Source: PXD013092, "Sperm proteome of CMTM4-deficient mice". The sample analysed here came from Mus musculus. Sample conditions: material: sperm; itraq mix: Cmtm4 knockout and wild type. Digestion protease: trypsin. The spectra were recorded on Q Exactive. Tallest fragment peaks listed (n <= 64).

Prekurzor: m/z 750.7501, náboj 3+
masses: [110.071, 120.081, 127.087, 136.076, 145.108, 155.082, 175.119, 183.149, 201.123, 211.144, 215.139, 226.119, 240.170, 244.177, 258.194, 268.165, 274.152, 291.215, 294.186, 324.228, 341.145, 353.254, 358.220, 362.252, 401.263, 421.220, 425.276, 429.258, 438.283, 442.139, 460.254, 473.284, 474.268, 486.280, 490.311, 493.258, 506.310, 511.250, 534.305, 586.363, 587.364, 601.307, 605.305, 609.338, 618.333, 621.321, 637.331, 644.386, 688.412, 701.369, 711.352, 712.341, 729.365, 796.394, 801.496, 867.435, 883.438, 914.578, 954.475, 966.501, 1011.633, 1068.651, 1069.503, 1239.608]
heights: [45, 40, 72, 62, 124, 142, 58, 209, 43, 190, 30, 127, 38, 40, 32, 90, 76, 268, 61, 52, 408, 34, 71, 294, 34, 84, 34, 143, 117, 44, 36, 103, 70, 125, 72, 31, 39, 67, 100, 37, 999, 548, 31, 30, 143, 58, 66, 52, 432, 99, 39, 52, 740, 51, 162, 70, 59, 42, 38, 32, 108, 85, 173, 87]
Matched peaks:
587.36: y4
729.37: b6
601.31: b5
688.41: y5
341.15: int DQP
362.25: y2
291.22: y1
183.15: int PL-CO
211.14: int PL
1069.50: b10
801.50: y6
429.26: b3
155.08: int PG
226.12: int QP
486.28: b4
145.11: whole tag
1011.63: y8
473.28: y3-NH3
701.37: a6
268.17: int LGP
1239.61: b12
1068.65: y9
490.31: y3
127.09: int PG-CO
358.22: b2
511.25: int PGADLG
294.19: y4 2+
883.44: b8
324.23: int PLI
712.34: b6-NH3
914.58: y7
244.18: b1
711.35: b6-H2O
954.48: b9
401.26: a3
425.28: int PLIT
215.14: int IT
Ranking:
1. [iTRAQ4plex]-VNAGDQPGADLGPLITPQAK[iTRAQ4plex], probability 0.99
Mods: an iTRAQ 4-plex tag on the N-terminus and an iTRAQ 4-plex tag on K20; Elemental formula: C93[13C]6H164N26[15N]2O31; Monoisotopic mass: 2249.2259 Da; Bonds covered: 18 of 19; Protein: Methylmalonate-semialdehyde/malonate-semialdehyde dehydrogenase [acylating], mitochondrial (Aldh6a1, Q9EQ20); Protein's organism: Mus musculus; Precursor neutral mass: 2249.228 Da; Stretches of unproven order: P7-G8